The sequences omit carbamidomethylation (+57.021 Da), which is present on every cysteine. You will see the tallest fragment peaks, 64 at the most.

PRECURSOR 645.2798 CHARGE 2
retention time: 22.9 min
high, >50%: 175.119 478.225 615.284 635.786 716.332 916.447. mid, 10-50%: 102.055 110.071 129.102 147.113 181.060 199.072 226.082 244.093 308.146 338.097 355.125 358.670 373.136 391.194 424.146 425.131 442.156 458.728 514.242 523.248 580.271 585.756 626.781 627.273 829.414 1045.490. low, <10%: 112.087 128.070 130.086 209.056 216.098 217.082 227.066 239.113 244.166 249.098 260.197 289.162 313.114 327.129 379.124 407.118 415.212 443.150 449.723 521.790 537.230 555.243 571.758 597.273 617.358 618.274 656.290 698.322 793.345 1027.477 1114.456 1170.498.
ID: ENESLTHSTDR picked at isotope +1 (very likely)
PTMs: none
Elemental formula: C50H81N17O23
Intensity explained: 79%
Bonds covered: 9 of 10
Taxon: Homo sapiens
Fragment ions:
102.055 a1
110.071 immonium H
112.087 immonium R-NH3
175.119 y1
199.072 internal ES-H2O
216.098 a2
217.082 internal ES
226.082 b2-H2O
227.066 b2-NH3
239.113 internal TH
244.093 b2
308.146 y5²⁺
355.125 b3-H2O
358.670 y6²⁺
373.136 b3
391.194 y3
415.212 y7²⁺
442.156 b4-H2O
449.723 y8-H2O²⁺
458.728 y8²⁺
478.225 y4
514.242 y9-H2O²⁺
523.248 y9²⁺
555.243 b5-H2O
571.758 y10-NH3²⁺
580.271 y10²⁺
597.273 y5-H2O
615.284 y5
635.786 precursor-H2O²⁺
656.290 b6-H2O
698.322 y6-H2O
716.332 y6
793.345 b7-H2O
829.414 y7
916.447 y8
1027.477 y9-H2O
1045.490 y9
1114.456 b10

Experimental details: The sample under study is from Homo sapiens. Recorded for this sample: material: cell line; strain: SKOV3IP1. The protein sample was treated with trypsin for digestion. Fragmentation = HCD.